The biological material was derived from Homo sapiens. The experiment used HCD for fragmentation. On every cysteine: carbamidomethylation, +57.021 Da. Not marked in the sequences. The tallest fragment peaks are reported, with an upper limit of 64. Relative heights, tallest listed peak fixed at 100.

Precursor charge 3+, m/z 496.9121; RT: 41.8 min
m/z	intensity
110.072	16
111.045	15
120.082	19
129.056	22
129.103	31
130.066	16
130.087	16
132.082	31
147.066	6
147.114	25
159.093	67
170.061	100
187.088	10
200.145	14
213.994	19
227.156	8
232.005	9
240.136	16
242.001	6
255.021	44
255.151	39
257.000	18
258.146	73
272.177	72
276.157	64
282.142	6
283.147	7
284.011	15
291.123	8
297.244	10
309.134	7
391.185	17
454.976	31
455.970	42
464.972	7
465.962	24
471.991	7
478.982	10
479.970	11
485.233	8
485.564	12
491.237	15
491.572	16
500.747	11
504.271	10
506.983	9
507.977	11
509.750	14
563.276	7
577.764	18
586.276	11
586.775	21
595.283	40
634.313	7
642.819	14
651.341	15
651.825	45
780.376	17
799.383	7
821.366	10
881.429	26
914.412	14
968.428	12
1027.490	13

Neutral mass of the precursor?
(m/z − 1.00728) × 3 = 1487.714 Da.

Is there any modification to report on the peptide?
None.

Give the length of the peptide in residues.
It contains 12 residues.

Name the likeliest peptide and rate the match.
WIGNHTEFLDEK
Probability correct: 99%
Competing matches: none close

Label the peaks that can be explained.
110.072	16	H immonium
111.045	15	none
120.082	19	F immonium
129.056	22	none
129.103	31	y1-H2O
130.066	16	none
130.087	16	y1-NH3
132.082	31	none
147.066	6	none
147.114	25	y1
159.093	67	W immonium
170.061	100	none
187.088	10	y3-H2O(2+)
200.145	14	none
213.994	19	none
227.156	8	none
232.005	9	none
240.136	16	none
242.001	6	none
255.021	44	none
255.151	39	none
257.000	18	none
258.146	73	y2-H2O
272.177	72	a2
276.157	64	y2
282.142	6	none
283.147	7	none
284.011	15	none
291.123	8	none
297.244	10	none
309.134	7	internal GNH
391.185	17	y3
454.976	31	none
455.970	42	none
464.972	7	none
465.962	24	none
471.991	7	none
478.982	10	none
479.970	11	none
485.233	8	none
485.564	12	none
491.237	15	parent-NH3(3+)
491.572	16	parent-NH3(3+) 13C
500.747	11	y8-H2O(2+)
504.271	10	y4
506.983	9	none
507.977	11	none
509.750	14	y8(2+)
563.276	7	none
577.764	18	none
586.276	11	y10-H2O(2+)
586.775	21	none
595.283	40	y10(2+)
634.313	7	y5-NH3
642.819	14	y11-H2O(2+)
651.341	15	y5
651.825	45	y11(2+)
780.376	17	y6
799.383	7	none
821.366	10	b7-NH3
881.429	26	y7
914.412	14	none
968.428	12	b8-NH3
1027.490	13	none

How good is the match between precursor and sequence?
Since the calculated m/z is 496.9088, the error works out to +6.7 ppm.

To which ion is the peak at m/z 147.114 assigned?
m/z: 147.114 | Ion: y1 | Description: the last residue (K), charge 1+

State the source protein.
RAD50-interacting protein 1 (RINT1, Q6NUQ1), residues 343 to 354.

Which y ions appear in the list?
y1, y2, y3, y4, y5, y6, y7, y8, y10 and y11.